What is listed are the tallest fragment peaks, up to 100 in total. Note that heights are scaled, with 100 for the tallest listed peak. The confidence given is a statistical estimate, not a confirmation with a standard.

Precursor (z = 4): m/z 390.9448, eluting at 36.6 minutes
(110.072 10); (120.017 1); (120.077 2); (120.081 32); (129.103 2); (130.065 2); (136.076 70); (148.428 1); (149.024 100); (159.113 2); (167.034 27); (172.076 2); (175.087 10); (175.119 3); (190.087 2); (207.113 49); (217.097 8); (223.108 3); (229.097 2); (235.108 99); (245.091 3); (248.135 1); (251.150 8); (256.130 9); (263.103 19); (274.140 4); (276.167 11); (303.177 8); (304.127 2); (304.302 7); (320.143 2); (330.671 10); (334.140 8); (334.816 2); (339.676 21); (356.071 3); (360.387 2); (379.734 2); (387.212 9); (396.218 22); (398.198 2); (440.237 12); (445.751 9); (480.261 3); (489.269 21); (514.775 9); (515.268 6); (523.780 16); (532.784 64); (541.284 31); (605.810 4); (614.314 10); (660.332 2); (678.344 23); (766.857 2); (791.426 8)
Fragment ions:
175.119  y(1)
303.177  y(2)
440.237  y(3)
541.284  y(4)
678.344  y(5)
339.676  y(5)(2+)
791.426  y(6)
396.218  y(6)(2+)
445.751  y(7)(2+)
489.269  y(8)(2+)
532.784  y(9)(2+)
614.314  y(10)(2+)
263.103  b(2)
334.140  b(3)
660.332  y(5)-H2O
330.671  y(5)-H2O(2+)
387.212  y(6)-H2O(2+)
480.261  y(8)-H2O(2+)
523.780  y(9)-H2O(2+)
245.091  b(2)-H2O
235.108  a(2)
251.150  internal LH
256.130  internal SSV-H2O
274.140  internal SSV
110.072  immonium H
120.081  immonium F
136.076  immonium Y
Candidate sequences:
1. DFAYSSVLHTHQR | very high, 99%
Elemental formula: C69H101N21O21; Theoretical neutral mass: 1559.7481 Da; Mass error: +1.3 ppm; Explained intensity: 66%; From protein: Zinc finger protein 285 (ZNF285, Q96NJ3); Species: Homo sapiens; Stretches of unproven order: D1-F2

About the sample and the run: Taxonomy: Homo sapiens. Experimental condition: strain: U2OS; material: cells; method: Q Exactive HF; fraction: F4. enzyme=trypsin. Fragmentation was done with HCD.